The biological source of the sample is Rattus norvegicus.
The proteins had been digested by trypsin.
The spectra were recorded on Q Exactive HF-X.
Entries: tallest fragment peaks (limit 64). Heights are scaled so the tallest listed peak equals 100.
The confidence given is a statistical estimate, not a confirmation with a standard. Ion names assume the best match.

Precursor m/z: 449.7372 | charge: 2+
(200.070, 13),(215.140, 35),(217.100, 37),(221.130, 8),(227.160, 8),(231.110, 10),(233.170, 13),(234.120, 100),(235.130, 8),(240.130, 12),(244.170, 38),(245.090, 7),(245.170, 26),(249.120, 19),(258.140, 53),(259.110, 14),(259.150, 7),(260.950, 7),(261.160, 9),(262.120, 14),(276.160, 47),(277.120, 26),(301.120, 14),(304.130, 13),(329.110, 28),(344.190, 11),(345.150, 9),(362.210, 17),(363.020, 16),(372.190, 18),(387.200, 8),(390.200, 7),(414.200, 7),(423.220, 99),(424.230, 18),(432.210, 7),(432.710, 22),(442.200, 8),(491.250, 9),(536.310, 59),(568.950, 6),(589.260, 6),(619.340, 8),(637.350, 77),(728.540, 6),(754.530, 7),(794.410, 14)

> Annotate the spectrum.
234.12 (a2), 423.22 (y3), 637.35 (y5), 536.31 (y4), 258.14 (y2-18), 276.16 (y2), 215.14 (internal-TL), 277.12 (internal-FE), 362.21 (internal-FTL), 259.11 (internal-FE-18), 262.12 (b2), 261.16 (internal-LF), 491.25 (internal-TLFE), 345.15 (b3-18), 619.34 (y5-18), 245.09 (b2-17)

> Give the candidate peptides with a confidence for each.
NFTLFEK
Assignment confidence: 90%

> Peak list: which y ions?
y2, y3, y4 and y5.

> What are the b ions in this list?
b2.

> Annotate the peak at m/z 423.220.
m/z 423.220 = y3; the last 3 residues (FEK), charge 1+.

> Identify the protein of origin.
Glutathione peroxidase 1 (Gpx1, P04041), residues 106 to 112.